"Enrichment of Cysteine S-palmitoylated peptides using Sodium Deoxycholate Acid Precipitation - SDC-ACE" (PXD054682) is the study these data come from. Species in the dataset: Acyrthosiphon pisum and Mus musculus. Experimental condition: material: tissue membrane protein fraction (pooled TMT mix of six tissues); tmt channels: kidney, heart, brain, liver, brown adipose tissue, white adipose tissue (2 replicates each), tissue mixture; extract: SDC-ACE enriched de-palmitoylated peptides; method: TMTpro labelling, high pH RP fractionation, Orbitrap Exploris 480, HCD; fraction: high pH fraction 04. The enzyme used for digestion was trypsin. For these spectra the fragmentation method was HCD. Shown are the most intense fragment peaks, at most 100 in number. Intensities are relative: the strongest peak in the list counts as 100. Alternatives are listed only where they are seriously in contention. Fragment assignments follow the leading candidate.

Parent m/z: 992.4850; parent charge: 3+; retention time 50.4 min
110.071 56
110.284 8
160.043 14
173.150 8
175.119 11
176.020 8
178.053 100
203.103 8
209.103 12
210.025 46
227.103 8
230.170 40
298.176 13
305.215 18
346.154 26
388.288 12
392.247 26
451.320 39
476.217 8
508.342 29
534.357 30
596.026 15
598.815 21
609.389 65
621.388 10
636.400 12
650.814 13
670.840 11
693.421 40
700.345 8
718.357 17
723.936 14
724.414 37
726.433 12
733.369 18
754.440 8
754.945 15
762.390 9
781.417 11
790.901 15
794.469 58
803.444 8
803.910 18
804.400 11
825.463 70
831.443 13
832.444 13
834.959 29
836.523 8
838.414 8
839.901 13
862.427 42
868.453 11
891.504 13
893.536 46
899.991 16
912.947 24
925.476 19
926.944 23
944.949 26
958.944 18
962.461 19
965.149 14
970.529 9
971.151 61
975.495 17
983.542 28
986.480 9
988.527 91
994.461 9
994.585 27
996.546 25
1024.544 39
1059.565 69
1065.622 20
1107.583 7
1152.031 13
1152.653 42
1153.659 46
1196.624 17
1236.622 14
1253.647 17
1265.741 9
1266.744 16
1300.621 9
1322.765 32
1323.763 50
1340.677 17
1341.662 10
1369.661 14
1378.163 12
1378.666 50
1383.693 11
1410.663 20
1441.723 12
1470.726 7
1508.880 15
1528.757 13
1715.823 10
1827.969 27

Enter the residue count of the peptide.
The peptide has 22 residues.

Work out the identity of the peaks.
mz,ion
451.320,y1 +K[TMTpro]
508.342,y2 +G
609.389,y3 +T
724.414,y4 +D
825.463,y5 +T
988.527,y6 +Y
1059.565,y7 +A
1196.624,y8 +H
598.815,y8++
1253.647,y9 +G
1340.677,y10 +S
670.840,y10++
1441.723,y11 +T
1528.757,y12 +S
838.414,y13++ +F
534.357,b2 +TK[TMTpro]
621.388,b3 +S
781.417,b4 +C[Carbamidomethyl]
868.453,b5 +S
925.476,b6 +G
1024.544,b7 +V
1300.621,b9 +M[Oxidation]E
650.814,b9++
958.944,b15++
994.461,b16++ +A
1236.622,y9-NH3
1107.583,b8-CH4SO
1383.693,b10-CH4SO
1470.726,b11-CH4SO
1715.823,b14-CH4SO
996.546,a7
971.151,prec-CH4SO+++
986.480,prec-H2O+++
110.071,Imm-H
305.215,cleaved tag

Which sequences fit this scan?
TK[TMTpro]SC[Carbamidomethyl]SGVM[Oxidation]EFSTSGHAYTDTGK[TMTpro]
Match probability: 98%